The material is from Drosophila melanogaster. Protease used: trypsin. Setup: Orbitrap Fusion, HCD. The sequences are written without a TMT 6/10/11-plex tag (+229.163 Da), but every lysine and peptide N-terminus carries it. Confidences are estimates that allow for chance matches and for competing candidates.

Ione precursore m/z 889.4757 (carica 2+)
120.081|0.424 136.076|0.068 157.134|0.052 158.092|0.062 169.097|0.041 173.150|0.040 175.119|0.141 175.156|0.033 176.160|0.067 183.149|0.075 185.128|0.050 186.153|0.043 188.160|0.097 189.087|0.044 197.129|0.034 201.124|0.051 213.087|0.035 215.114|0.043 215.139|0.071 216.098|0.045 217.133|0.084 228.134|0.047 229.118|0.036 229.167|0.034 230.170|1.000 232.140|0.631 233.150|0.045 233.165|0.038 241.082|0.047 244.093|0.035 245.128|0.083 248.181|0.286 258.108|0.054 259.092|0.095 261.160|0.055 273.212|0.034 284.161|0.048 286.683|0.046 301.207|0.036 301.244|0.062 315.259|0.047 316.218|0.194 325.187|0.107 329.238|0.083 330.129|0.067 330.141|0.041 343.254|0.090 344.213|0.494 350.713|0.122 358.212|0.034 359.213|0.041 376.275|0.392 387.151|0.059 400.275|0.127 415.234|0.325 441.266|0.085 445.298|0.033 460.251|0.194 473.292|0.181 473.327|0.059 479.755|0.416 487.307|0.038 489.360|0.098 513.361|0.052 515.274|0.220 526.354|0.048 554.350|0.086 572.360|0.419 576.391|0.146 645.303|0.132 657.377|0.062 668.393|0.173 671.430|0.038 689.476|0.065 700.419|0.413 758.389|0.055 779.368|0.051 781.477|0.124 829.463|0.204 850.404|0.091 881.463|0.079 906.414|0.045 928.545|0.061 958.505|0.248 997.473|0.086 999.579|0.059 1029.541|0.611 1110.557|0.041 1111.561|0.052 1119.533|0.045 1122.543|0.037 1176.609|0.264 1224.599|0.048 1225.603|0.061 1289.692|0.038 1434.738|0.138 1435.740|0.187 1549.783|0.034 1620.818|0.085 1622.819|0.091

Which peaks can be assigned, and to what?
{"F immonium": 120.081, "y1-NH3": 158.092, "y1": 175.119, "y2-NH3": 215.114, "cleaved tag": 230.170, "y2": 232.140, "a1": 316.218, "int PLN": 325.187, "y3-NH3": 330.141, "b1": 344.213, "b2": 441.266, "y4": 460.251, "a3": 526.354, "b3": 554.350, "b4": 668.393, "y7": 779.368, "b5": 781.477, "y8": 850.404, "b6": 928.545, "y9": 997.473, "b7": 999.579, "y10": 1110.557, "y10 isotope": 1111.561, "y11": 1224.599, "y11 isotope": 1225.603, "y13": 1434.738, "y13 isotope": 1435.740}

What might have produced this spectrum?
NPLNLFAFGDIDGR
Estimated probability: 99%
Lower-ranked matches: none in contention

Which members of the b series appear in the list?
b1, b2, b3, b4, b5, b6 and b7.

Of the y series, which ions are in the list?
y1, y2, y4, y7, y8, y9, y10, y11 and y13.

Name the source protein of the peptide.
RE33981p (anon-EST:Posey268, Q9W5T4), residues 463 to 476.

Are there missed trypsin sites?
Zero missed sites.